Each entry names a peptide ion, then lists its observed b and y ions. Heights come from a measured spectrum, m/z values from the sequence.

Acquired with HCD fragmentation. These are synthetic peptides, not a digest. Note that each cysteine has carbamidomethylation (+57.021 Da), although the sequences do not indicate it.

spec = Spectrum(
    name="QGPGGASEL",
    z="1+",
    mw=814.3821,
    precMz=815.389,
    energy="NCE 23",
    mz_values=[186.087, 261.145, 283.140, 340.162, 348.177, 397.183, 419.214, 468.220, 476.235, 533.257, 555.252, 630.309, 684.295, 687.331],
    intensity_values=[1, 2, 5, 7, 4, 6, 7, 26, 8, 1, 13, 100, 37, 14],
    label=["b2", "y2", "b3", "b4", "y3", "b5", "y4", "b6", "y5", "y6", "b7", "y7", "b8", "y8"]
)

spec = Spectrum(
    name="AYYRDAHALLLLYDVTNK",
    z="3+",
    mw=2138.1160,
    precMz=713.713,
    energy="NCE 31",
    mz_values=[147.113, 235.108, 261.156, 362.203, 439.201, 474.720, 531.262, 576.299, 587.804, 644.346, 669.299, 739.362, 839.933, 852.446, 877.395, 948.432, 965.530, 1078.614, 1191.698],
    intensity_values=[11, 5, 11, 9, 42, 100, 83, 7, 58, 28, 7, 22, 15, 27, 9, 8, 26, 17, 10],
    label=["y1", "b2", "y2", "y3", "b7^2", "b8^2", "b9^2", "y5", "b10^2", "b11^2", "b5", "y6", "b14^2", "y7", "b7", "b8", "y8", "y9", "y10"]
)

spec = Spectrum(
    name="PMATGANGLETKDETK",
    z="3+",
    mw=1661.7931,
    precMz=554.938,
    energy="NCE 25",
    mz_values=[147.113, 229.101, 248.160, 300.138, 361.190, 377.203, 401.185, 425.711, 458.207, 492.230, 510.764, 529.244, 620.325, 631.815, 643.287, 643.806, 682.339, 700.308, 708.327, 717.857, 721.373, 783.377, 813.392, 850.415, 942.435],
    intensity_values=[6, 24, 20, 10, 4, 5, 3, 4, 2, 4, 4, 4, 3, 18, 3, 4, 28, 8, 15, 100, 7, 55, 3, 11, 5],
    label=["y1", "b2", "y2", "b3", "y6^2", "y3", "b4", "y7^2", "b5", "y4", "y9^2", "b6", "y5", "y12^2", "b7", "b13^2", "y13^2", "b8", "b14^2", "y14^2", "y6", "y15^2", "b9", "y7", "b10"]
)

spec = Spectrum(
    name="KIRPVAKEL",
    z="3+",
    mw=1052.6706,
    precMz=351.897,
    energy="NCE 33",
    mz_values=[132.102, 199.647, 242.186, 248.174, 261.145, 280.176, 297.708, 328.703, 333.227, 389.239, 397.274, 406.753, 460.277, 461.795, 463.295, 495.340, 559.345, 594.409, 656.398, 665.446, 793.541, 812.499],
    intensity_values=[59, 1, 1, 1, 4, 1, 1, 2, 11, 32, 8, 29, 8, 8, 31, 1, 2, 7, 5, 100, 4, 12],
    label=["y1", "b3^2", "b2", "b4^2", "y2", "y5^2", "b5^2", "y6^2", "b6^2", "y3", "b7^2", "y7^2", "y4", "b8^2", "y8^2", "b4", "y5", "b5", "y6", "b6", "b7", "y7"]
)

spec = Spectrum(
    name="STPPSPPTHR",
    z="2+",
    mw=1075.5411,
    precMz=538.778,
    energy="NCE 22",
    mz_values=[175.119, 189.087, 347.685, 383.193, 396.212, 444.738, 470.225, 495.262, 607.331, 694.363, 791.416, 888.469],
    intensity_values=[1, 1, 1, 1, 1, 100, 1, 1, 2, 1, 4, 3],
    label=["y1", "b2", "y6^2", "b4", "y7^2", "y8^2", "b5", "y9^2", "y5", "y6", "y7", "y8"]
)

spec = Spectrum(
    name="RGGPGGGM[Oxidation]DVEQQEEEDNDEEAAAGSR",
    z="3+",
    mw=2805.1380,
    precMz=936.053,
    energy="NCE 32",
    mz_values=[175.119, 214.130, 262.151, 271.151, 319.172, 343.656, 368.204, 390.210, 401.169, 425.226, 450.703, 461.247, 482.247, 515.225, 532.284, 539.268, 579.254, 643.283, 661.326, 686.304, 707.804, 790.369, 801.331, 836.847, 900.399, 905.396, 951.382, 1003.414, 1008.895, 1019.439, 1029.442, 1073.417, 1134.446, 1134.466, 1157.500, 1263.508, 1285.559, 1392.551, 1414.602, 1521.594, 1543.644, 1649.652, 1672.687, 1906.753],
    intensity_values=[16, 11, 14, 15, 81, 9, 3, 81, 34, 15, 22, 67, 15, 21, 71, 15, 15, 26, 48, 23, 19, 56, 100, 3, 90, 38, 1, 3, 2, 49, 95, 2, 65, 65, 49, 47, 19, 40, 10, 24, 7, 7, 3, 1],
    label=["y1", "b2", "y2", "b3", "y3", "b8^2", "b4", "y4", "b9^2", "b5", "b10^2", "y5", "b6", "b11^2", "y6", "b7", "b12^2", "b13^2", "y7", "b8", "b14^2", "y8", "b9", "b16^2", "b10", "y9", "b18^2", "y18^2", "b19^2", "y10", "b11", "b20^2", "y20^2", "y11", "b12", "y12", "b13", "y13", "b14", "y14", "b15", "y15", "b16", "y17"]
)

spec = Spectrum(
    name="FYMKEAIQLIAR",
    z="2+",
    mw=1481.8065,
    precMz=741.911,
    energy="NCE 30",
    mz_values=[175.119, 246.156, 311.139, 359.240, 442.180, 472.324, 521.324, 570.274, 586.845, 600.383, 668.376, 699.317, 713.467, 770.354, 784.504, 883.438, 913.547, 1011.497, 1041.641, 1124.581, 1172.682, 1237.665],
    intensity_values=[9, 8, 60, 8, 8, 8, 33, 4, 40, 26, 20, 15, 28, 9, 58, 5, 100, 3, 48, 1, 37, 1],
    label=["y1", "y2", "b2", "y3", "b3", "y4", "y9^2", "b4", "y10^2", "y5", "y11^2", "b5", "y6", "b6", "y7", "b7", "y8", "b8", "y9", "b9", "y10", "b10"]
)

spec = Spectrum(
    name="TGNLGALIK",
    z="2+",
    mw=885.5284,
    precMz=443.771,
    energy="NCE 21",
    mz_values=[147.113, 159.076, 260.197, 273.119, 307.715, 364.737, 373.281, 386.203, 393.248, 443.225, 501.340, 514.262, 614.424, 627.346, 728.466, 740.430, 785.488],
    intensity_values=[25, 49, 11, 50, 1, 14, 7, 19, 2, 10, 100, 2, 48, 3, 64, 3, 35],
    label=["y1", "b2", "y2", "b3", "y6^2", "y7^2", "y3", "b4", "y8^2", "b5", "y5", "b6", "y6", "b7", "y7", "b8", "y8"]
)

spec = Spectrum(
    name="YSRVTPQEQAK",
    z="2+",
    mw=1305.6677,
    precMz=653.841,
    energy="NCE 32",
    mz_values=[147.113, 218.150, 251.103, 304.164, 346.208, 350.685, 352.690, 407.204, 416.719, 475.251, 481.241, 506.272, 528.793, 545.270, 580.788, 603.310, 607.320, 700.362, 704.373, 801.410, 832.431, 900.479, 961.474, 1056.580, 1089.532, 1160.569],
    intensity_values=[46, 65, 4, 1, 25, 1, 5, 19, 21, 19, 45, 11, 4, 20, 16, 3, 100, 52, 1, 13, 54, 11, 86, 1, 48, 38],
    label=["y1", "y2", "b2", "b5^2", "y3", "y6^2", "b6^2", "b3", "b7^2", "y4", "b8^2", "b4", "y9^2", "b9^2", "b10^2", "y5", "b5", "y6", "b6", "y7", "b7", "y8", "b8", "y9", "b9", "b10"]
)

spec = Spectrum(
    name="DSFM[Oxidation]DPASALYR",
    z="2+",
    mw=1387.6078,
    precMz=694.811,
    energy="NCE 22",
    mz_values=[175.119, 203.066, 338.182, 350.135, 389.216, 446.730, 451.266, 497.170, 520.247, 522.303, 593.782, 609.336, 612.197, 637.298, 680.373, 709.250, 777.425, 780.287, 867.319, 892.452, 938.356, 1039.488, 1051.440, 1186.556, 1214.503],
    intensity_values=[8, 3, 17, 16, 2, 1, 12, 29, 19, 12, 67, 14, 35, 6, 7, 2, 100, 6, 4, 59, 4, 27, 6, 2, 3],
    label=["y1", "b2", "y2", "b3", "y7^2", "y8^2", "y3", "b4", "y9^2", "y4", "y10^2", "y5", "b5", "y11^2", "y6", "b6", "y7", "b7", "b8", "y8", "b9", "y9", "b10", "y10", "b11"]
)

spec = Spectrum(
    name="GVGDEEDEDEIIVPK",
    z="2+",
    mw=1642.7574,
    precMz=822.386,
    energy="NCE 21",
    mz_values=[147.113, 157.097, 244.166, 329.146, 343.234, 456.318, 458.188, 698.445, 702.258, 744.341, 793.875, 942.514, 1057.541, 1186.584, 1188.454, 1301.538, 1315.626, 1400.606, 1487.675],
    intensity_values=[6, 9, 100, 8, 37, 11, 8, 5, 5, 8, 7, 9, 19, 11, 11, 22, 9, 38, 9],
    label=["y1", "b2", "y2", "b4", "y3", "y4", "b5", "y6", "b7", "y13^2", "y14^2", "y8", "y9", "y10", "b11", "b12", "y11", "b13", "y13"]
)

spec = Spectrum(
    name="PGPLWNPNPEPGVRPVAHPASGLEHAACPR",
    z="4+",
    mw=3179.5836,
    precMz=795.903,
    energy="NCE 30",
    mz_values=[155.081, 175.119, 252.134, 272.172, 356.171, 365.218, 432.202, 503.239, 549.261, 551.298, 574.277, 633.306, 639.336, 665.341, 693.694, 701.836, 711.336, 724.376, 743.383, 769.059, 807.073, 835.415, 839.424, 869.779, 876.436, 877.438, 889.970, 893.458, 953.462, 958.500, 970.480, 991.510, 1010.484, 1040.037, 1097.516, 1102.532, 1104.558, 1114.572, 1153.085, 1168.553, 1235.635, 1258.632, 1265.606],
    intensity_values=[46, 17, 25, 17, 22, 35, 11, 28, 15, 37, 47, 100, 6, 25, 30, 10, 50, 8, 7, 46, 8, 9, 73, 6, 10, 29, 12, 6, 17, 29, 7, 11, 21, 51, 37, 12, 14, 10, 60, 17, 10, 19, 21],
    label=["b2", "y1", "b3", "y2", "y6^2", "b4", "y3", "y4", "y10^2", "b5", "y5", "y12^2", "b18^3", "b6", "y20^3", "y13^2", "y6", "b21^3", "b22^3", "y22^3", "y23^3", "y16^2", "y24^3", "b25^3", "b8", "y25^3", "b17^2", "b26^3", "y8", "b18^2", "b28^3", "y19^2", "y9", "y20^2", "y10", "b10", "y21^2", "b22^2", "y22^2", "y11", "b24^2", "y24^2", "y12"]
)